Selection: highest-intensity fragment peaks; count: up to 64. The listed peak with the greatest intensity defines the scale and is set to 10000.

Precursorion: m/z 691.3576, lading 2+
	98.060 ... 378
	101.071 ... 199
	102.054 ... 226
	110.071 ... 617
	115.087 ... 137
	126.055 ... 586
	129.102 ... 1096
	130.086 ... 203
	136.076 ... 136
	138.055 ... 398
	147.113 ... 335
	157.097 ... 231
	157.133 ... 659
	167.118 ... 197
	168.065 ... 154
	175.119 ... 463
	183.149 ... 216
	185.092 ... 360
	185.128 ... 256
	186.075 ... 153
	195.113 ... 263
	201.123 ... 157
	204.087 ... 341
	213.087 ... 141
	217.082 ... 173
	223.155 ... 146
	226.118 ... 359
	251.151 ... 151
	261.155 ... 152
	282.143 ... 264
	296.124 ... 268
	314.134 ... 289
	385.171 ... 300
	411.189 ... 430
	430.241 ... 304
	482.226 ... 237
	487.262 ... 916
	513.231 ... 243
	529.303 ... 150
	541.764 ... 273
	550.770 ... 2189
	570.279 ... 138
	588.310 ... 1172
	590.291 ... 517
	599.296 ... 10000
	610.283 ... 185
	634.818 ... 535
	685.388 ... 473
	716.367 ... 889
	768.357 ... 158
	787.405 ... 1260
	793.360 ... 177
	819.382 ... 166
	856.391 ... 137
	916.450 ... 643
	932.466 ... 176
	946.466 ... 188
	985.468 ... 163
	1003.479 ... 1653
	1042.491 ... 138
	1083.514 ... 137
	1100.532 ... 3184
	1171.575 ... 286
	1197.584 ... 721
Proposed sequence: ALPPSEAQTGPASR
Assignment confidence: 99%
PTMs: none; Formula: C58H96N18O21; Calculated monoisotopic mass: 1380.6997 Da; Mass error: +0.7 ppm; Explained intensity: 78%; Protein match: Heat shock protein beta-9 (JEQ12_002744, A0A6P7EJ40); Precursor neutral mass: 1380.701 Da; Residues whose order the peaks leave open: A1-L2, P11-S13
Fragment annotation: 175.119 (y1) | 430.241 (y4) | 487.262 (y5) | 588.310 (y6) | 716.367 (y7) | 787.405 (y8) | 916.450 (y9) | 1003.479 (y10) | 1100.532 (y11) | 550.770 (y11 2+) | 1197.584 (y12) | 599.296 (y12 2+) | 185.128 (b2) | 985.468 (y10-H2O) | 1083.514 (y11-NH3) | 541.764 (y11-H2O 2+) | 590.291 (y12-H2O 2+) | 167.118 (b2-H2O) | 157.133 (a2) | 157.097 (int. PS-CO) | 185.092 (int. PS) | 195.113 (int. PP) | 217.082 (int. SE) | 226.118 (int. GPA) | 282.143 (int. PPS) | 296.124 (int. PSE-H2O) | 314.134 (int. PSE) | 385.171 (int. PSEA) | 411.189 (int. PPSE) | 482.226 (int. PPSEA) | 513.231 (int. PSEAQ) | 610.283 (int. PPSEAQ) | 101.071 (imm Q) | 102.054 (imm E)

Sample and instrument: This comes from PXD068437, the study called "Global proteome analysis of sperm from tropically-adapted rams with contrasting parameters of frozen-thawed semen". Taxon: Ovis aries. Washed sperm lysed in urea buffer, acetone-precipitated, reduced with DTT, alkylated with iodoacetamide, trypsin digested, C18 desalted; nano-UHPLC C18 with 170 min gradient, Q Exactive Plus, positive-mode DDA top-20 HCD, technical duplicates. The sample: strain: hair sheep. Digestion: trypsin. The spectra were recorded on Q Exactive Plus.